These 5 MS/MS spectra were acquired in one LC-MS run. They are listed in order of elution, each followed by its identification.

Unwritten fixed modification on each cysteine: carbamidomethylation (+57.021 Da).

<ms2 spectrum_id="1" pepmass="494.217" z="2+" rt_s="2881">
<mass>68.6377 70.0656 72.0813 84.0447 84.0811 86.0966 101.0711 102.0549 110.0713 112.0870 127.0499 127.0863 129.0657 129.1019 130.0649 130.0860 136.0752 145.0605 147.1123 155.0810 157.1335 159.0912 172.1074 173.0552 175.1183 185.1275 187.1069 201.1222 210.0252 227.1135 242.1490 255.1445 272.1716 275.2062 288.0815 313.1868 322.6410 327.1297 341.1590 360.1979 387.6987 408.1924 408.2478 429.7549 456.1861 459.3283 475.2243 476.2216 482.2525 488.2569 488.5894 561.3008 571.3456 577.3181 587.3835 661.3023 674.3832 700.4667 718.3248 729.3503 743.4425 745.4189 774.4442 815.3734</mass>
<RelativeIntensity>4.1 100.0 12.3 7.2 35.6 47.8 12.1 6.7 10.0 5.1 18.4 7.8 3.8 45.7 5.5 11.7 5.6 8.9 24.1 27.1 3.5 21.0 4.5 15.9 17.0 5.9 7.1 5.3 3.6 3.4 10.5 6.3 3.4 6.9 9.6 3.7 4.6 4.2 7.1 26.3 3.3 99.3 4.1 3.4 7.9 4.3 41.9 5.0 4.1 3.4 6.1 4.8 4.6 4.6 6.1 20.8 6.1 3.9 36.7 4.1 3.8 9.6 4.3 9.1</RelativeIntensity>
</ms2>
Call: GDPGWN[Deamidated]GQR (confident)
Interpreted peaks: 175.12 is y1, 360.20 is y3, 475.22 is y4, 661.30 is y5, 718.32 is y6, 815.37 is y7, 408.19 is y7^2, 173.06 is b2, 327.13 is b4, 322.64 is y5-NH3^2, 145.06 is a2, 127.09 is int(PG-CO), 155.08 is int(PG), 341.16 is int(PGW), 456.19 is int(DPGW), 70.07 is immonium P, 84.04 is immonium Q-NH3, 101.07 is immonium Q, 112.09 is immonium R-NH3, 159.09 is immonium W

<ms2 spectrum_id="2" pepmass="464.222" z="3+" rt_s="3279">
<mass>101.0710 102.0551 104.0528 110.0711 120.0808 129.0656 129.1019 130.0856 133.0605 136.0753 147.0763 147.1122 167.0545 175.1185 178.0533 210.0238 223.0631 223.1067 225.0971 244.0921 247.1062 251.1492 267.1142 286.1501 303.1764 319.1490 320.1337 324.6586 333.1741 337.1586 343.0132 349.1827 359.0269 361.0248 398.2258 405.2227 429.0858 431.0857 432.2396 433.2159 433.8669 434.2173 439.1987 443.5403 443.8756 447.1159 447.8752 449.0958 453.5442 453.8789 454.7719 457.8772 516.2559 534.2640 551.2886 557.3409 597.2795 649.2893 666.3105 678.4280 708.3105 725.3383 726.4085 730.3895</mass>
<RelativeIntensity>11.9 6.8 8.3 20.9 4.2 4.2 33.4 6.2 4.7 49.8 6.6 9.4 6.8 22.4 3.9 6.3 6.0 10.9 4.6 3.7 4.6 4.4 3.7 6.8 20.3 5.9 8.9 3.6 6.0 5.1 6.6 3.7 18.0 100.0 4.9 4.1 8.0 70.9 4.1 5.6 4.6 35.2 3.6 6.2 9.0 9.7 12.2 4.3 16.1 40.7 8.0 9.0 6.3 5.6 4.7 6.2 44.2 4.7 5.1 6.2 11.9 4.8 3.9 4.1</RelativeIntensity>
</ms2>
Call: QAHLTN[Deamidated]QYMQR (confident)
Interpreted peaks: 175.12 is y1, 303.18 is y2, 434.22 is y3, 597.28 is y4, 725.34 is y5, 337.16 is b3, 551.29 is b5, 286.15 is y2-NH3, 708.31 is y5-NH3, 319.15 is b3-H2O, 320.13 is b3-NH3, 433.22 is b4-NH3, 534.26 is b5-NH3, 649.29 is b6-NH3, 324.66 is b6-H2O^2, 101.07 is a1, 104.05 is immonium M, 110.07 is immonium H, 136.08 is immonium Y

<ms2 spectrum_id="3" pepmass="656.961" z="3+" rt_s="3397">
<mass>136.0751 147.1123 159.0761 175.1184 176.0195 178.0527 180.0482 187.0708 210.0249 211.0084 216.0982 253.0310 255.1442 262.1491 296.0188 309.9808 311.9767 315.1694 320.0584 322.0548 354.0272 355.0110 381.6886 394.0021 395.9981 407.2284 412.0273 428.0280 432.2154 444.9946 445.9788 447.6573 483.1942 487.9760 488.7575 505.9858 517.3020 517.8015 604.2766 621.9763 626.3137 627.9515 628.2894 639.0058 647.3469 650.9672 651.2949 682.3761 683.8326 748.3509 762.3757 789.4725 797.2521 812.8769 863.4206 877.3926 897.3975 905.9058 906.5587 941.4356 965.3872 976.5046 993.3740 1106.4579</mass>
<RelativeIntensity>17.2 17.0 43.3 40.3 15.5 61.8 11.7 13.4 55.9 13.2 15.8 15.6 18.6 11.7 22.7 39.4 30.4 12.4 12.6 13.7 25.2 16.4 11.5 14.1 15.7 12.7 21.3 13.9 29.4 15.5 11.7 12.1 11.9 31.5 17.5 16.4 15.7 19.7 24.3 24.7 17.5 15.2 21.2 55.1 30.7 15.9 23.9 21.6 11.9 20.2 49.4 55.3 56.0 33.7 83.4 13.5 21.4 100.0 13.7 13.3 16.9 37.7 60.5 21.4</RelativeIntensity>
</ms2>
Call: SAGEEEDGPVLTDEQKSR with a sodium ion in place of a proton (+21.982 Da); the site is not settled (fairly confident)
Interpreted peaks: 175.12 is y1, 262.15 is y2, 647.35 is y5, 762.38 is y6, 381.69 is y6^2, 863.42 is y7, 432.22 is y7^2, 976.50 is y8, 488.76 is y8^2, 683.83 is y12^2, 748.35 is y13^2, 812.88 is y14^2, 877.39 is y15^2, 905.91 is y16^2, 604.28 is y16^3, 941.44 is y17^2, 627.95 is y17^3, 159.08 is b2, 216.10 is b3, 797.25 is b8, 993.37 is b10, 1106.46 is b11, 315.17 is y5-H2O^2, 897.40 is y16-NH3^2, 965.39 is a10, 650.97 is precursor-H2O^3, 651.29 is precursor-NH3^3, 187.07 is int(GE), 628.29 is y17^3 iso1

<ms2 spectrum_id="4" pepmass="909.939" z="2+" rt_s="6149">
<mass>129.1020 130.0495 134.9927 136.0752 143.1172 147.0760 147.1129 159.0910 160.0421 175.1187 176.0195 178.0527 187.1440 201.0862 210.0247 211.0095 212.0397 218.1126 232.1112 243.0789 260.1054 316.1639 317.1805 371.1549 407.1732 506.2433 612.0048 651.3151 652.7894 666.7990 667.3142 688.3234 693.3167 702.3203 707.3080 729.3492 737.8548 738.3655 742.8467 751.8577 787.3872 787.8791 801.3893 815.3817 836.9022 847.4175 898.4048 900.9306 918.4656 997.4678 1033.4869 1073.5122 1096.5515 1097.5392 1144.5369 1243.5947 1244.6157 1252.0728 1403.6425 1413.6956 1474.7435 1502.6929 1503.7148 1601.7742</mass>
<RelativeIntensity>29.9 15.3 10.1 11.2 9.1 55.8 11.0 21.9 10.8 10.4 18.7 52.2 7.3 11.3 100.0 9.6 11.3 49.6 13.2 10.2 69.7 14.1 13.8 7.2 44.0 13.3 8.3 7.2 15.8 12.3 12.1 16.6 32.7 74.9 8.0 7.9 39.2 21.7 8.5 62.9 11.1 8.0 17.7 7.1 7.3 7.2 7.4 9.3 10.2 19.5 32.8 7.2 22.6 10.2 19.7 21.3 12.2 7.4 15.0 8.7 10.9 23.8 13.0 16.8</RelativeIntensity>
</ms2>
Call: VCFVKFHDPDSAVVAQ (fairly confident)
Interpreted peaks: 147.08 is y1, 218.11 is y2, 317.18 is y3, 260.11 is b2, 407.17 is b3, 506.24 is b4, 918.47 is b7, 1033.49 is b8, 666.80 is b11^2, 1403.64 is b12, 702.32 is b12^2, 1502.69 is b13, 751.86 is b13^2, 1601.77 is b14, 801.39 is b14^2, 836.90 is b15^2, 130.05 is y1-NH3, 201.09 is y2-NH3, 693.32 is b12-H2O^2, 742.85 is b13-H2O^2, 232.11 is a2, 900.93 is precursor-H2O^2, 371.15 is int(PDSA)

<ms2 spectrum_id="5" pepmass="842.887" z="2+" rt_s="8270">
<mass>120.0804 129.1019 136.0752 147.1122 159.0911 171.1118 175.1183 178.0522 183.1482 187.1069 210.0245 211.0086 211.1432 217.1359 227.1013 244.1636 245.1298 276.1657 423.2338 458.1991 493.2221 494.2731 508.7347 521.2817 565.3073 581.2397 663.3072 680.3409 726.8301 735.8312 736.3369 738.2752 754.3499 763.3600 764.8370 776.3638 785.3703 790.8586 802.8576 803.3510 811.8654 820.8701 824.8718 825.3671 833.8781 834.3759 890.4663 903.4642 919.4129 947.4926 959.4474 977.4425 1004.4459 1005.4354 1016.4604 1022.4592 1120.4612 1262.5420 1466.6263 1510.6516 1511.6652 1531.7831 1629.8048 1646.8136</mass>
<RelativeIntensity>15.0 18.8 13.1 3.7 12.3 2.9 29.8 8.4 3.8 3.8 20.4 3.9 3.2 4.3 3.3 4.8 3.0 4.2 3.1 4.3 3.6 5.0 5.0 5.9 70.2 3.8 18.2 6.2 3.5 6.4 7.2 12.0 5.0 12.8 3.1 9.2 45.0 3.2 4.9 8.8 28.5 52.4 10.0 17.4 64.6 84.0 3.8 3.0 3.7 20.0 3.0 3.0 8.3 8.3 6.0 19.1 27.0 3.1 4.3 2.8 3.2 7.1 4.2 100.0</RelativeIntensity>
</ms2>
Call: DVWGIEGPIDAAFTR with a calcium ion in place of two protons (+37.947 Da); the site is not settled (fairly confident)
Interpreted peaks: 175.12 is y1, 276.17 is y2, 423.23 is y3, 494.27 is y4, 565.31 is y5, 680.34 is y6, 890.47 is y8, 947.49 is y9, 735.83 is y13^2, 785.37 is y14^2, 458.20 is b4, 738.28 is b6, 1005.44 is b9, 1120.46 is b10, 1262.54 is b12, 1510.65 is b14, 663.31 is y6-NH3, 726.83 is y13-H2O^2, 776.36 is y14-H2O^2, 187.11 is a2, 977.44 is a9, 833.88 is precursor-H2O^2, 834.38 is precursor-NH3^2, 171.11 is int(GI), 183.15 is int(PI-CO), 211.14 is int(PI), 120.08 is immonium F, 159.09 is immonium W, 736.34 is y13^2 iso1, 1511.67 is b14 iso1

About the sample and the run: The study covers Homo sapiens and Mus musculus. The protein sample was treated with trypsin for digestion. Run on Q Exactive.